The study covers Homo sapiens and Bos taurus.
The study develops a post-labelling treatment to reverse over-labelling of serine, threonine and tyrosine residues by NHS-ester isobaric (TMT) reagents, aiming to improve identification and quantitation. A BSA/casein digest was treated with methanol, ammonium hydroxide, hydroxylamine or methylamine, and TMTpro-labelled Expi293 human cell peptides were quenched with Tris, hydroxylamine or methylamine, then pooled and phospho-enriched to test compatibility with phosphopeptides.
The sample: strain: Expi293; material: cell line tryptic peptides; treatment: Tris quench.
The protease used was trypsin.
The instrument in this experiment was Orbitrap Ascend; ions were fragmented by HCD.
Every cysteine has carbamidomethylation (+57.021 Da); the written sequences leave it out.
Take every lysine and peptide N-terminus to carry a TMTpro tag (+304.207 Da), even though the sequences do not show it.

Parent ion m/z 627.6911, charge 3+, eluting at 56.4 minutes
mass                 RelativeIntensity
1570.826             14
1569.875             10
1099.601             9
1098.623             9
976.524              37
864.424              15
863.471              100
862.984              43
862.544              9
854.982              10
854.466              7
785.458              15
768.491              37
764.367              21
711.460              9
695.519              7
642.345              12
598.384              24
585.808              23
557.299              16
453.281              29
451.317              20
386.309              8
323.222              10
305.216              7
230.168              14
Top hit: TNDEVIHGIFK
Assignment confidence: 99%
Could also be: none close
PTMs: only the fixed ones | Molecular formula: C73[13C]14H139N17[15N]4O24 | Calculated monoisotopic mass: 1880.0653 Da | Explained intensity: 44% | Neutral mass: 1880.051 Da | Stretches of unproven order: T1-E4, V5-I6
Labelled peaks: 451.32 (y1); 453.28 (y5^2); 557.30 (b7^2); 585.81 (b8^2); 598.38 (y2); 642.35 (b9^2); 711.46 (y3); 764.37 (b4); 768.49 (y4); 976.52 (b6)